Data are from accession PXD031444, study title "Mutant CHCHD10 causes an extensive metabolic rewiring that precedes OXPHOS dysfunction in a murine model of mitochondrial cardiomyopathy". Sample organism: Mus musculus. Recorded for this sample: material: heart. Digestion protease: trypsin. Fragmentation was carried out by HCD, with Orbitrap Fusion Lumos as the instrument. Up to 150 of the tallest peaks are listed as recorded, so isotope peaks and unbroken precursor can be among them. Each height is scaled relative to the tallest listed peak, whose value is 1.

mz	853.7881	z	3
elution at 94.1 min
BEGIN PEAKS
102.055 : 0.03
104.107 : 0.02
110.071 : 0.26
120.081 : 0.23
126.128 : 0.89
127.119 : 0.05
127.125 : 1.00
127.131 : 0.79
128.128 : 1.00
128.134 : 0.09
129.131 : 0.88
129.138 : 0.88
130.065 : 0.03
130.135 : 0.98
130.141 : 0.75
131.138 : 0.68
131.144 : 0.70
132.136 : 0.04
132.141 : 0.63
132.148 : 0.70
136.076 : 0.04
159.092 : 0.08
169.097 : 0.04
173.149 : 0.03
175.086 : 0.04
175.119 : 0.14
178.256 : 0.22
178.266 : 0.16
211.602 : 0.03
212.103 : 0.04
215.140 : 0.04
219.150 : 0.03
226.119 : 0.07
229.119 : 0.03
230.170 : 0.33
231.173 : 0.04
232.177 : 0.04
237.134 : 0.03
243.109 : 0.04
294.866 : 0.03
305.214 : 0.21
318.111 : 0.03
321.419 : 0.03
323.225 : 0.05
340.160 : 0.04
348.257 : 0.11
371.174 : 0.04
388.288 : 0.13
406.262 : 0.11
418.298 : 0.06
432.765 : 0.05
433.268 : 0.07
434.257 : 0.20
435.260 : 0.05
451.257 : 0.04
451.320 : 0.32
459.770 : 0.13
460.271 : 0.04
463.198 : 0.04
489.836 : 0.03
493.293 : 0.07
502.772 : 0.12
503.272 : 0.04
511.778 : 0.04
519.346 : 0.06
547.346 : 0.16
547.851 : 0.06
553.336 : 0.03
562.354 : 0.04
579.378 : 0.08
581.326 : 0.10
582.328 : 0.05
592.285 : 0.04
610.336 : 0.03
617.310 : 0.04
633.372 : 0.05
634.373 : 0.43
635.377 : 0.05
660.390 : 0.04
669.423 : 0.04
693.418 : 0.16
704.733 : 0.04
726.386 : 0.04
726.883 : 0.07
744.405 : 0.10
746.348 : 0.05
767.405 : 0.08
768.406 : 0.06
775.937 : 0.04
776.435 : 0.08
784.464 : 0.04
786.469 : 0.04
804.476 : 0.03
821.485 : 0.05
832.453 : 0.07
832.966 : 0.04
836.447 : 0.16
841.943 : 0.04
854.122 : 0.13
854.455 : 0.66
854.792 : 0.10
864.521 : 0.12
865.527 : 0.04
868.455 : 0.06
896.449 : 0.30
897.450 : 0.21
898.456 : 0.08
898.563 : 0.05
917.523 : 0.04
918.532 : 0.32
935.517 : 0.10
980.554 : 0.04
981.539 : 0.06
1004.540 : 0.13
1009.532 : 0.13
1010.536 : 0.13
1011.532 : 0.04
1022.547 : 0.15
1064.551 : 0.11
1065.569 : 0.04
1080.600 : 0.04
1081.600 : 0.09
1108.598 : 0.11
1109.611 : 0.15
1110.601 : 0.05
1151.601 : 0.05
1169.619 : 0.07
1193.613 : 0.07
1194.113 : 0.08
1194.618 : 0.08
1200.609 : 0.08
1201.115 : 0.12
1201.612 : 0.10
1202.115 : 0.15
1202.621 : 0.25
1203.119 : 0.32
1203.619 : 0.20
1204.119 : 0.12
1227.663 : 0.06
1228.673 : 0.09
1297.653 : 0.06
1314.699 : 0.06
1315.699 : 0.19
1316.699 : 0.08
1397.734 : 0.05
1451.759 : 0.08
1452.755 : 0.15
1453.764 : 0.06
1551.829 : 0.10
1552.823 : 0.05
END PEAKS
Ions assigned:
y1 +R: 175.119
y4 +EQK[TMTpro]: 864.521
y4²⁺: 432.765
y6 +TD: 1080.600
y7 +F: 1227.663
y8 +S: 1314.699
y9 +H: 1451.759
y9²⁺: 726.386
y11²⁺ +IV: 832.453
b1 +[TMTpro]-E: 434.257
b2 +F: 581.326
b3 +W: 767.405
b4 +E: 896.449
b5 +I: 1009.532
b6 +V: 1108.598
a1: 406.262
a2: 553.336
a4: 868.455
a5: 981.539
int FWE: 463.198
immonium E: 102.055
immonium H: 110.071
immonium F: 120.081
immonium W: 159.092
tag ion: 305.214
reporter ion: 126.128
reporter ion: 127.119
reporter ion: 127.125
reporter ion: 127.131
reporter ion: 128.128
reporter ion: 128.134
reporter ion: 129.131
reporter ion: 129.138
reporter ion: 130.135
reporter ion: 130.141
reporter ion: 131.138
reporter ion: 131.144
reporter ion: 132.136
reporter ion: 132.141
reporter ion: 132.148
b1 iso1: 435.260
b2 iso1: 582.328
y9²⁺ iso1: 726.883
b3 iso1: 768.406
y4 iso1: 865.527
b4 iso1: 897.450
b4 iso2: 898.456
b5 iso1: 1010.536
b5 iso2: 1011.532
b6 iso1: 1109.611
y7 iso1: 1228.673
Candidate sequences:
  [TMTpro]-EFWEIVHSFTDEQK[TMTpro]R	99%
Monoisotopic mass: 2558.3415 Da; Precursor mass error: +0.4 ppm; Intensity explained: 60%; Backbone bonds with an ion: 11 of 14; Source protein: Ubiquitin-protein ligase E3A (Ube3a, O08759); Residues: 784-798; Neutral mass: 2558.342 Da